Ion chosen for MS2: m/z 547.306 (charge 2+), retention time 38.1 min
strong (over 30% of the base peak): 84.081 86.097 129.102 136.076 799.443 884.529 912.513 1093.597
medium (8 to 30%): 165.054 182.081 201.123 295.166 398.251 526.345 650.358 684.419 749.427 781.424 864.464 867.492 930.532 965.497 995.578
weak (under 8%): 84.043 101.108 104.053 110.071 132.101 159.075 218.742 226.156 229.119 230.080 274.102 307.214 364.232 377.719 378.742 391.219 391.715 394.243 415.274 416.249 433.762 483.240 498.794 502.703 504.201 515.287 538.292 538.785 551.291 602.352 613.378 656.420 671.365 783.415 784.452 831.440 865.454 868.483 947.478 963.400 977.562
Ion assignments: [(182.081, "y1 +Y"), (295.166, "y2 +L"), (398.251, "b3 +RLQ"), (526.345, "b4 +K"), (613.378, "b5 +S"), (684.419, "b6 +A"), (799.443, "b7 +D"), (781.424, "b7-H2O"), (391.219, "b7-H2O²⁺"), (391.715, "b7-NH3²⁺"), (656.420, "a6"), (538.785, "parent-NH3²⁺"), (1093.597, "parent"), (274.102, "internal-SAD"), (84.043, "Q-NH3 immonium"), (84.081, "K-NH3 immonium"), (86.097, "L/I immonium"), (101.108, "K immonium"), (136.076, "Y immonium")]
Peptide: RLQKSADLY
Confidence: 98%
Formula: C48H80N14O15; Theoretical neutral mass: 1092.5928 Da; Matched intensity: 52%; Bonds covered: 6 of 8; Source protein: Kinetochore protein Spc25 (SPC25, Q9HBM1); Position in protein: 130-138; Order not fixed by the main ion series: R1-Q3

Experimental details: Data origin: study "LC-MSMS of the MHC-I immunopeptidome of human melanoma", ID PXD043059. Material from Homo sapiens was analysed. Recorded for this sample: extract: MHC class I immunoprecipitated peptides. Digestion: none; peptides measured without protease treatment. Run on orbitrap.